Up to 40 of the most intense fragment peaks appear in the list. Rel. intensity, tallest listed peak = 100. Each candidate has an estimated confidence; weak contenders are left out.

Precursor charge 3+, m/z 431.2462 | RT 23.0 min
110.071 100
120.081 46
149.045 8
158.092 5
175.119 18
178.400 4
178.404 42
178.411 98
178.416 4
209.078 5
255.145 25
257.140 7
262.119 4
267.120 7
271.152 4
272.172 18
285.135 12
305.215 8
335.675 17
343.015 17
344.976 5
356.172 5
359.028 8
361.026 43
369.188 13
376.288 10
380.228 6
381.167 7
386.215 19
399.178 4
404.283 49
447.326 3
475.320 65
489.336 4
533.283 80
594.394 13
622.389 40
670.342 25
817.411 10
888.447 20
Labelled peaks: 175.119 = y1 +R; 272.172 = y2 +P; 386.215 = y3 +N; 533.283 = y4 +F; 670.342 = y5 +H; 335.675 = y5^2; 817.411 = y6 +F; 888.447 = y7 +A; 404.283 = b1 +[TMTpro]-V; 475.320 = b2 +A; 622.389 = b3 +F; 380.228 = b4^2 +H; 158.092 = y1-17; 255.145 = y2-17; 369.188 = y3-17; 376.288 = a1; 447.326 = a2; 594.394 = a3; 257.140 = int FH-28; 262.119 = int FN; 285.135 = int FH; 356.172 = int AFH; 399.178 = int HFN; 110.071 = immonium H; 120.081 = immonium F; 305.215 = cleaved tag
Call: [TMTpro]-VAFHFNPR
Match confidence: high, 99%
Other possibilities: -
Error: +0.8 ppm | Explained intensity: 71% | Bond coverage: 7 of 7 | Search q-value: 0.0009 | Termini: one end was not made by the enzyme | Stretches of unproven order: none

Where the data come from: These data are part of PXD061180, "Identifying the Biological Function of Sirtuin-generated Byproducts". Sample from Homo sapiens. Recorded for this sample: strain: HCT116; material: cell lysate; extract: soluble fraction after 48-58 °C heat gradient; multiplexed treatments: water control, O-acetyl-ADP-ribose, ADP-ribose, nicotinamide, NAD, AMP (1 mM each). The digestion used trypsin. The mass spectrometer used was Orbitrap Fusion Lumos, with HCD as the fragmentation method.